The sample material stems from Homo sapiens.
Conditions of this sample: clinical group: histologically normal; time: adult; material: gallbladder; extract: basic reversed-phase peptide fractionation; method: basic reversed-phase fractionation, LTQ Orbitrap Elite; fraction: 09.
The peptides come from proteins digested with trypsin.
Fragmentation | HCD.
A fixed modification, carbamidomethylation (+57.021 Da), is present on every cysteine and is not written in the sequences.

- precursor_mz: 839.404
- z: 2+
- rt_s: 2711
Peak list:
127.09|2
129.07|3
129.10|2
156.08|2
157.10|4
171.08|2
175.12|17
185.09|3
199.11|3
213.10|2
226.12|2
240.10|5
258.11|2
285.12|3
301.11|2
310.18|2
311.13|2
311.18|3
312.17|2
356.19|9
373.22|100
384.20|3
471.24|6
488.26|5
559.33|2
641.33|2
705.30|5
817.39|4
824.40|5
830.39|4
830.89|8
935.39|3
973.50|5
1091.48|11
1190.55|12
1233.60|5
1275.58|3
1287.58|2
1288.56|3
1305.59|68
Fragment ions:
mz,ion
157.10,a2
175.12,y1
185.09,b2
199.11,int. PT
356.19,y3-17
373.22,y3
471.24,b4-17
488.26,b4
705.30,y6
830.39,parent-18^2
830.89,parent-17^2
935.39,y8
973.50,b9
1091.48,y10
1287.58,b12-18
1288.56,b12-17
1305.59,b12
Call: SPFRVGVTEGCDPTR, firm
Mods: only the fixed ones; Matched intensity: 77%; Bonds covered: 7 of 14; From protein: Filamin-C (FLNC, Q14315); Location: 1338-1352; Precursor neutral mass: 1676.793 Da